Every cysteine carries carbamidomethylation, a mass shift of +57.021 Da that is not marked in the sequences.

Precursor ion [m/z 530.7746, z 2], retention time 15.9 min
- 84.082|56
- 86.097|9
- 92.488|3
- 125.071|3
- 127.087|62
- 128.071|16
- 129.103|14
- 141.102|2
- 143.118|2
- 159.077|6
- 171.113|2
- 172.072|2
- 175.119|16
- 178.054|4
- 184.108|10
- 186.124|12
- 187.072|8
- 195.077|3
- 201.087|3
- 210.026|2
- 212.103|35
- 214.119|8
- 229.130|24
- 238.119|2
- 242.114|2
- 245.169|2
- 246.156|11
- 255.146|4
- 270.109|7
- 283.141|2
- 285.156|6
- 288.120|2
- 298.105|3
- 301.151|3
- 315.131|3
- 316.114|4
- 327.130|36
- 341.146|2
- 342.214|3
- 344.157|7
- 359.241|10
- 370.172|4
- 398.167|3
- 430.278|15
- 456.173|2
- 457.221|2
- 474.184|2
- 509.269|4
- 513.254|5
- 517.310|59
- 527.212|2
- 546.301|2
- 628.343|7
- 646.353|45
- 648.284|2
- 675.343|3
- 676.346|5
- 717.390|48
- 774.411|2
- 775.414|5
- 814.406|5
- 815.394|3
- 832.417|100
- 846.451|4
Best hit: GK(+43.01)DAESALAR - 0.80 or (+43.01)-GKDAESALAR - 0.10
Measured neutral mass: 1059.535 Da
Fragment assignments (first sequence): {"y1 +R": 175.119, "y2 +A": 246.156, "y3 +L": 359.241, "y4 +A": 430.278, "y5 +S": 517.310, "y6 +E": 646.353, "y7 +A": 717.390, "y8 +D": 832.417, "b2 +GK(+43.01)": 229.130, "b3 +D": 344.157, "b8": 815.394, "y3-NH3": 342.214, "y6-H2O": 628.343, "y8-H2O": 814.406, "b2-NH3": 212.103, "b3-NH3": 327.130, "b4-NH3": 398.167, "b5-NH3": 527.212, "internal SA": 159.077, "internal DA": 187.072, "internal AE": 201.087, "internal AES-H2O": 270.109, "internal AES": 288.120, "internal DAE-H2O": 298.105, "internal DAE": 316.114, "imm(L/I)": 86.097}

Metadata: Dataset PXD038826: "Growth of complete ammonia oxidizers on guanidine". Organism(s): Candidatus Nitrospira inopinata. Enzyme used for proteolysis: trypsin. Fragment spectra were generated by HCD and measured on Q Exactive HF.